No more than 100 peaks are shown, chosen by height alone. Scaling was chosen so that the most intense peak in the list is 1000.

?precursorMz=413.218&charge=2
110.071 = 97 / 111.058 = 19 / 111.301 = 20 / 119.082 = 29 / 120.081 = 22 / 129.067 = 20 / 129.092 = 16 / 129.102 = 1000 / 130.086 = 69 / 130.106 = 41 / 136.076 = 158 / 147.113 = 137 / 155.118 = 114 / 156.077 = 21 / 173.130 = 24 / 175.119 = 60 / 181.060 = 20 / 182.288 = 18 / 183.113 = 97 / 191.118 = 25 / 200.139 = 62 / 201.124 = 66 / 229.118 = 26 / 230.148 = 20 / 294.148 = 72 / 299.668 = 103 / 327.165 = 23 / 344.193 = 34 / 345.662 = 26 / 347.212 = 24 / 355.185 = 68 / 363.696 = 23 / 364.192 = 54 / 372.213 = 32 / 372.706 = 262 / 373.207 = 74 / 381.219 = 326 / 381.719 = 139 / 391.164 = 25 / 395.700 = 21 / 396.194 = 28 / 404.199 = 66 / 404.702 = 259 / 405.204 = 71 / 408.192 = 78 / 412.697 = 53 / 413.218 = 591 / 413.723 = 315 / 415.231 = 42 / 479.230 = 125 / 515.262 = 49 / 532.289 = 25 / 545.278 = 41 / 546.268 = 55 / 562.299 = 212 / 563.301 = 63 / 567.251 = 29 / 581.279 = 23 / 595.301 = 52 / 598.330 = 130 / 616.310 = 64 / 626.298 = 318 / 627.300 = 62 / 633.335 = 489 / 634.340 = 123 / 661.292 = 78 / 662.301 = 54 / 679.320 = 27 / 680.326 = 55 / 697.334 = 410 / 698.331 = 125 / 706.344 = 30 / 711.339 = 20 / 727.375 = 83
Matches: {"KAFANM[Oxidation]K": "confident, 99%"}
PTMs: oxidation on M6
Calculated monoisotopic mass: 824.4215 Da
Bond coverage: 6 of 6
Stretches of unproven order: none
Fragment ions:
ion	m/z
y1-H2O	129.102
precursor^2	413.218
y6-CH4SO	633.335
y6	697.334
precursor-CH4SO^2	381.219
y5	626.298
precursor^2 isotope	413.723
precursor-NH3^2	404.702
y5-CH4SO	562.299
precursor-CH4SO^2 isotope	381.719
y1	147.113
y4	479.230
y6 isotope	698.331
y6-CH4SO isotope	634.340
b2-NH3	183.113
y3	408.192
y2	294.148
precursor-NH3^2 isotope	405.204
y1-NH3	130.086
y5-CH4SO isotope	563.301
y5 isotope	627.300
b2	200.139
b5-NH3	515.262
y4-CH4SO	415.231
y1-H2O isotope	130.106
y3-CH4SO	344.193
b6	679.320
b5	532.289
y3-NH3	391.164
b3	347.212
imm(F)	120.081
y2-CH4SO	230.148

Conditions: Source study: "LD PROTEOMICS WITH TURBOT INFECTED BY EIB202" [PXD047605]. Sample from Scophthalmus maximus. Conditions of this sample: material: liver lipid droplets; time: 48 hours post-injection; treatment: PBS injection (control). Proteolytic enzyme: trypsin. Run on Q Exactive HF, fragmented with HCD.